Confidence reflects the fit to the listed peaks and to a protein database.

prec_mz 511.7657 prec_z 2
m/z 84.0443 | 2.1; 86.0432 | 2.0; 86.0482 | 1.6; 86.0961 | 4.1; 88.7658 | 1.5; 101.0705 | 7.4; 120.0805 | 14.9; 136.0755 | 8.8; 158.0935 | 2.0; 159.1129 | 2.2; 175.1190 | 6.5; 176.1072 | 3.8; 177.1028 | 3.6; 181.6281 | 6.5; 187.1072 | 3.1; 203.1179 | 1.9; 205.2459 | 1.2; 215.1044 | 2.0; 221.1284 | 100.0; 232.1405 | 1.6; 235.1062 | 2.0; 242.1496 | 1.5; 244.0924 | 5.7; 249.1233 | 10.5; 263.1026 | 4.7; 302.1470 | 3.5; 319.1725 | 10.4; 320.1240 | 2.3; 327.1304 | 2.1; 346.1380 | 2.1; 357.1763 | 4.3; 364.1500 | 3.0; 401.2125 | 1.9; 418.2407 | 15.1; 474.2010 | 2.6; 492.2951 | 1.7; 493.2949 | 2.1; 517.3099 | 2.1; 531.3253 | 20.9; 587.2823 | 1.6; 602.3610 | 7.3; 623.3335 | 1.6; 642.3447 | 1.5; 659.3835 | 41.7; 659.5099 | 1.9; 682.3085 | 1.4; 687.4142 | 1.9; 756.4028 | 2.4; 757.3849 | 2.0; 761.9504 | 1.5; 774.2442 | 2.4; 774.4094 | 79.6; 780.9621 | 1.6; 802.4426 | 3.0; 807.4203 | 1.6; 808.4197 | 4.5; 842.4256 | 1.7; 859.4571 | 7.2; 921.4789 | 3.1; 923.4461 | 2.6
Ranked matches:
* TFDGALVSGR [very high, 99%]
PTMs: none; Theoretical neutral mass: 1021.5193 Da; Mass error: -2.4 ppm; Bonds covered: 9 of 9; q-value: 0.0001; Protein's organism: Arabidopsis thaliana; Precursor neutral mass: 1021.517 Da; Peptide ends: one end was not made by the enzyme; Residues whose order the peaks leave open: none
Peak labels:
86.0961: immonium L/I
120.0805: immonium F
158.0935: y1-NH3
159.1129: internal VS-CO
175.1190: y1
187.1072: internal VS
221.1284: a2
232.1405: y2
235.1062: internal FD-CO
242.1496: internal GAL
244.0924: internal DGA
249.1233: b2
263.1026: internal FD
302.1470: y3-NH3
319.1725: y3
320.1240: internal FDG
346.1380: b3-H2O
357.1763: internal DGAL
364.1500: b3
401.2125: y4-NH3
418.2407: y4
474.2010: b5-H2O
531.3253: y5
587.2823: b6-H2O
602.3610: y6
659.3835: y7
756.4028: y8-H2O
757.3849: y8-NH3
774.4094: y8
921.4789: y9

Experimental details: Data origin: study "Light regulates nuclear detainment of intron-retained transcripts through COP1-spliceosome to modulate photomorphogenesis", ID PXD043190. The sample originates from Arabidopsis thaliana. Immunoprecipitation of tagged DCS proteins, on-bead Lys-C/trypsin digestion, StageTip cleanup; Easy-nLC 1200 with a 35 cm C18 column, 75 min gradient; Orbitrap Eclipse DDA with HCD fragmentation and ion-trap MS2. Sample details: genotype: DCS1 overexpression (YFP tag); treatment: immunoprecipitation bait DCS1 (YFP tag). The protein sample was treated with trypsin for digestion. Fragmentation method: HCD.